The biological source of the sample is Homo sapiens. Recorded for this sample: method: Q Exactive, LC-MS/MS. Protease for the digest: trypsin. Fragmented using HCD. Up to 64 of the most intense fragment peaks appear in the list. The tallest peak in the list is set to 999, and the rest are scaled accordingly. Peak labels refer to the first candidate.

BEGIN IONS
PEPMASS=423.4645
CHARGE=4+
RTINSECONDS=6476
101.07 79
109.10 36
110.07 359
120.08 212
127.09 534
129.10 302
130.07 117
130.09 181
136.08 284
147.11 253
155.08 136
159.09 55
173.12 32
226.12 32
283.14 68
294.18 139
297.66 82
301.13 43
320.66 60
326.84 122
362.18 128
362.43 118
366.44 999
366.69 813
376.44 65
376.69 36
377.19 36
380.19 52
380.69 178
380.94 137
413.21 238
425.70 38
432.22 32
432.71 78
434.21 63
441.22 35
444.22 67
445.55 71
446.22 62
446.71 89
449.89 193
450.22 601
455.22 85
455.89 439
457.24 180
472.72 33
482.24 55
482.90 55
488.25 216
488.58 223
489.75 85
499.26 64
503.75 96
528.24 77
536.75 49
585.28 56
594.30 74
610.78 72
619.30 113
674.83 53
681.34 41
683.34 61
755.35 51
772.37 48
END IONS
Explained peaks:
147.11: y1
294.18: y2
457.24: y3
594.30: y4
297.66: y4(2+)
681.34: y5
434.21: y6(2+)
380.19: y8(3+)
413.21: y9(3+)
683.34: y10(2+)
455.89: y10(3+)
488.25: y11(3+)
366.44: y11(4+)
380.69: y12(4+)
129.10: y1-H2O
130.09: y1-NH3
425.70: y6-NH3(2+)
674.83: y10-NH3(2+)
155.08: b3-NH3(2+)
499.26: internal QVRD
101.07: immonium Q
110.07: immonium H
120.08: immonium F
136.08: immonium Y
159.09: immonium W
366.69: y11(4+) isotope
380.94: y12(4+) isotope
488.58: y11(3+) isotope
Best candidate: (carb)-KGPQVRDWSHYFK (prob. 90%)
Mods: carbamylation on the N-terminus; Calculated mass: 1689.8376 Da; Mass error: -5.1 ppm; Bonds covered: 11 of 12